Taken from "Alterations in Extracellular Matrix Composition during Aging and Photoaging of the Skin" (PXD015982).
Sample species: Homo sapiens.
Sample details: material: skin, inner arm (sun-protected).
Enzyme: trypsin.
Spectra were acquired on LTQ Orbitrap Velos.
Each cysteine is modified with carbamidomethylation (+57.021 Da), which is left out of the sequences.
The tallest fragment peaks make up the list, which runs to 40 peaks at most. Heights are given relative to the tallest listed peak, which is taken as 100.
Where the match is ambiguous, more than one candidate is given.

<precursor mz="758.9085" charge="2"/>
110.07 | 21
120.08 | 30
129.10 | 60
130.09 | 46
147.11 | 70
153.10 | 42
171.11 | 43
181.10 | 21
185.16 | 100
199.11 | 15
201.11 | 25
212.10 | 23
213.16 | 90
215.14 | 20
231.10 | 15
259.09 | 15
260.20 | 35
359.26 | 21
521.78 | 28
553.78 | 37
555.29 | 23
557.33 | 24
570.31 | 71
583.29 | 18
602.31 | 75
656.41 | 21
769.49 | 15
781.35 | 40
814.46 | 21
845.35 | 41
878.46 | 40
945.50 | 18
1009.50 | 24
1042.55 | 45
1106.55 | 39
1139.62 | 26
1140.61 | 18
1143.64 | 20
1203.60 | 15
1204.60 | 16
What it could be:
- VLTPPMGTVM(+15.99)DVLK, probability 98%
Modified residues: oxidation on M10 | Precursor error: -1.1 ppm | Bonds covered: 8 of 13 | Source protein: Transforming growth factor-beta-induced protein ig-h3 (TGFBI, Q15582) | Taxon: Homo sapiens | Order taken from the database: V1-L2, G7-D11
Fragment ions:
110.07 | 21 [?]
120.08 | 30 [?]
129.10 | 60 [y1-18]
130.09 | 46 [y1-17]
147.11 | 70 [y1]
153.10 | 42 [?]
171.11 | 43 [int TP-28]
181.10 | 21 [int TP-18]
185.16 | 100 [a2]
199.11 | 15 [int TP]
201.11 | 25 [?]
212.10 | 23 [?]
213.16 | 90 [b2]
215.14 | 20 [int LT]
231.10 | 15 [?]
259.09 | 15 [?]
260.20 | 35 [y2]
359.26 | 21 [y3]
521.78 | 28 [y10-64^2]
553.78 | 37 [y10^2]
555.29 | 23 [?]
557.33 | 24 [?]
570.31 | 71 [y11-64^2]
583.29 | 18 [int PPMGTV]
602.31 | 75 [y11^2]
656.41 | 21 [?]
769.49 | 15 [?]
781.35 | 40 [?]
814.46 | 21 [y8-64]
845.35 | 41 [?]
878.46 | 40 [y8]
945.50 | 18 [?]
1009.50 | 24 [y9]
1042.55 | 45 [y10-64]
1106.55 | 39 [y10]
1139.62 | 26 [?]
1140.61 | 18 [?]
1143.64 | 20 [?]
1203.60 | 15 [y11]
1204.60 | 16 [y11 isotope]